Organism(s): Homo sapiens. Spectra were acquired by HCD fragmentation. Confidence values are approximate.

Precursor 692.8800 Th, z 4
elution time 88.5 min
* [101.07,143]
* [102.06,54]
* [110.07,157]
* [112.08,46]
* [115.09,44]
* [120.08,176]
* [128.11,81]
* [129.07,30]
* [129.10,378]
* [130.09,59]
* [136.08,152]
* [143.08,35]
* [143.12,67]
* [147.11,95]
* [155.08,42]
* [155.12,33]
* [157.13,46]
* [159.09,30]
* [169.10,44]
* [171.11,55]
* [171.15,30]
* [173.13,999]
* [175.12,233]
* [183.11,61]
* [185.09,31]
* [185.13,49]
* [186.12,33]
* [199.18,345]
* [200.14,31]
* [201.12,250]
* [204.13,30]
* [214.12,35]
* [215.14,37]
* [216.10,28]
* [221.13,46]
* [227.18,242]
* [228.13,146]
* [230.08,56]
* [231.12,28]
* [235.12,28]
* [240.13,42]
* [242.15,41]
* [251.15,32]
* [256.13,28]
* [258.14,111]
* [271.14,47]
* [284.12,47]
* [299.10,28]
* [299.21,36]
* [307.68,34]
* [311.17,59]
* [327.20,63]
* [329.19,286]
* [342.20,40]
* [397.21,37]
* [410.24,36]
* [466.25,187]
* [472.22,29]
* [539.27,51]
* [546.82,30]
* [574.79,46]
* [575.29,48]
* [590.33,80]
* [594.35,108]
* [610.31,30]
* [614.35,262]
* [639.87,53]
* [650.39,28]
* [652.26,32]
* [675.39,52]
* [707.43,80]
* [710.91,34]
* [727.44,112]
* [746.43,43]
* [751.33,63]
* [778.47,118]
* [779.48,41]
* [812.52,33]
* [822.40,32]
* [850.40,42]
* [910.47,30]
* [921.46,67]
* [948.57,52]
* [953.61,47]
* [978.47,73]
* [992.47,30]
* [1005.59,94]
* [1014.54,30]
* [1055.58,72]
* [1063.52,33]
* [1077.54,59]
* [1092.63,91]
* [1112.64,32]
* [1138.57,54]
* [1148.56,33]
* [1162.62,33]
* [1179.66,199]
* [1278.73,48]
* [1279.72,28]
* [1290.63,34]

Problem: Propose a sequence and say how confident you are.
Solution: TVGAVVVDHEGNVAAAVSSGGLALKHPGR [90%]

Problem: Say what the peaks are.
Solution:
173.13: a_2
329.19: y_3
201.12: b_2
175.12: y_1
1179.66: y_12
466.25: y_4
110.07: Imm-H
228.13: internal-VGA
101.07: internal-GA-CO
778.47: y_7
258.14: b_3
594.35: y_5
1005.59: y_10
1092.63: y_11
707.43: y_6
590.33: y_12++
143.12: internal-AV-CO
327.20: internal-VGAV
183.11: b_2-H2O
311.17: b_4-H2O
171.11: internal-AV
102.06: Imm-E
639.87: y_13++
675.39: y_14++
948.57: y_9
185.13: internal-LA
1278.73: y_13
271.14: internal-GNV
157.13: internal-LA-CO
115.09: internal-AA-CO
746.43: y_16++
155.08: internal-PG
240.13: b_3-H2O
242.15: internal-VAA
410.24: b_5-H2O
214.12: internal-NV
143.08: internal-AA
710.91: y_15++
186.12: internal-NV-CO
1162.62: y_12-NH3
546.82: y_11++
1014.54: y_21++
129.07: internal-GA
235.12: internal-HP

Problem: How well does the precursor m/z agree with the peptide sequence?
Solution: Calc. m/z 692.8755, error +6.5 ppm.